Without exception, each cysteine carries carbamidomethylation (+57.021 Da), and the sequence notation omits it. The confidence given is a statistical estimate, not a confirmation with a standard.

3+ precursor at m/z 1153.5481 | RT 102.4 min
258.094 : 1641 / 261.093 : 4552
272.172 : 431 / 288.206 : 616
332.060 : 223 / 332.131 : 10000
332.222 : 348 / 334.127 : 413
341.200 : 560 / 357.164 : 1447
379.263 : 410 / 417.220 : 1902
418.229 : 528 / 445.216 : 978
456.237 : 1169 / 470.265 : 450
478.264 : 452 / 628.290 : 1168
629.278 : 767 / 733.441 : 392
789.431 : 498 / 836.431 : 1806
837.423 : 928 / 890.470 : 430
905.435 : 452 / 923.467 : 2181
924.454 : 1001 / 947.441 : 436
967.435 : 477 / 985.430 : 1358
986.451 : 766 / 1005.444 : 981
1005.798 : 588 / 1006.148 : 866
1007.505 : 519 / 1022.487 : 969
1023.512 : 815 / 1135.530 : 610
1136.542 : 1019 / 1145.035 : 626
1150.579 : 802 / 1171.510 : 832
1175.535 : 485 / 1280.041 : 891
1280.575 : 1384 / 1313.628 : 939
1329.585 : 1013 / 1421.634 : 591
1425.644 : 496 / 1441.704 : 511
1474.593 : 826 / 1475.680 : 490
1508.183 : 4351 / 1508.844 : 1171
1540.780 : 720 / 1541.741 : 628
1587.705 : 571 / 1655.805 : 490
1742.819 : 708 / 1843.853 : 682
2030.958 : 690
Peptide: MEAIPCVVGDEEVWTSDVQYQVSPFNHGHK 0.90
Elemental formula: C152H224N40O49S2 | Error: +15.0 ppm | Intensity explained: 45% | Bond coverage: 14 of 29 | Protein match: Delta-1-pyrroline-5-carboxylate dehydrogenase, mitochondrial (ALDH4A1, P30038) | Location: 61-90 | Protein's organism: Homo sapiens | Order not shown by the fragments: M1-E2, P5-W14, Q21-V22, P24-N26, G28-K30
Identified fragments: b2 = 261.09 | b3 = 332.13 | y3 = 341.20 | internal PCV = 357.16 | a4 = 417.22 | b4 = 445.22 | y4 = 478.26 | y7 = 836.43 | y8-H2O = 905.44 | y8 = 923.47 | y10 = 1150.58 | y11 = 1313.63 | y12 = 1441.70 | y13 = 1540.78 | y14 = 1655.81 | y15 = 1742.82 | y16 = 1843.85

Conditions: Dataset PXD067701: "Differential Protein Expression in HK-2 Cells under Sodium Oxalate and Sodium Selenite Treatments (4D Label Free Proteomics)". The specimen is from Homo sapiens. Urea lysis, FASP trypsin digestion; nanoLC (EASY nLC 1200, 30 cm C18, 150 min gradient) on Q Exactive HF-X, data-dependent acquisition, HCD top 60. Conditions of this sample: strain: HK-2; material: cells; treatment: sodium oxalate. Protein cleavage by trypsin. The method of fragmentation was HCD.